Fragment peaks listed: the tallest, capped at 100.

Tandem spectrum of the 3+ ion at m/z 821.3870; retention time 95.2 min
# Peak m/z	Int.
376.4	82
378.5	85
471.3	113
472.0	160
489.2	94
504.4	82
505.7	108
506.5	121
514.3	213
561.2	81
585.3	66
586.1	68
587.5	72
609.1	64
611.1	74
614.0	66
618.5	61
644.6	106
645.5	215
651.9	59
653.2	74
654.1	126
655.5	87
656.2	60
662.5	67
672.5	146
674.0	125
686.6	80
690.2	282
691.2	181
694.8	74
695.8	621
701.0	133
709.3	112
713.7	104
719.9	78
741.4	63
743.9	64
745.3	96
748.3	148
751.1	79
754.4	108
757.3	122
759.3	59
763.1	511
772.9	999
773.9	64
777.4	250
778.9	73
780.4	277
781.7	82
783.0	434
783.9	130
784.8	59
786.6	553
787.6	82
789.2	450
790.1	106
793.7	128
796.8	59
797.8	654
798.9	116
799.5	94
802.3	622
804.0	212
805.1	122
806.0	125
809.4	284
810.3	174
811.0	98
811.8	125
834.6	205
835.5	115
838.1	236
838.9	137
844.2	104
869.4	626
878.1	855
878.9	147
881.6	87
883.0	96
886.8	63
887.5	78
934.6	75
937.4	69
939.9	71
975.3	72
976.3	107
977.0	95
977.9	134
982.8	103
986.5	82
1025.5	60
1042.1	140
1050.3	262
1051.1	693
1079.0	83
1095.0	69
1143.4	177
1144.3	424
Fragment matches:
378.5	b3 2+
471.3	b5 2+
587.5	b1
654.1	b8 2+
690.2	y7
695.8	b9-H3PO4 2+
743.9	b10-H3PO4 2+
759.3	y8-H2O
777.4	y8
789.2	precursor-H3PO4 3+
838.1	b12-H3PO4 2+
878.1	y9 or b12-H2O 2+
975.3	y10
1079.0	b16 2+
1143.4	b17 2+
Ranked matches:
1. (tmt)-K(tmt)PASVS(ph)PTT(ph)PTSPTEGEAS [55%]
2. (tmt)-K(tmt)PASVS(ph)PTTPTS(ph)PTEGEAS [15%]
3. (tmt)-K(tmt)PASVS(ph)PT(ph)TPTSPTEGEAS [10%]
4. another sequence or form [20%]
Localization is not certain.
Protein: Cytoplasmic dynein 1 light intermediate chain 1 (Dync1li1, Q8R1Q8)
Protein positions: 505-523

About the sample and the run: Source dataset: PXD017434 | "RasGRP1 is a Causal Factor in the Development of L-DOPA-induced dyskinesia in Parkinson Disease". Organism(s): Mus musculus. Sample conditions: material: striatum; treatment: L-DOPA; extract: phosphopeptide enrichment (Fe-NTA). The sample was digested using trypsin. The measurements used Orbitrap Fusion as the mass spectrometer and CID for fragmentation. Fragment masses are of low resolution, good to about 0.5 m/z.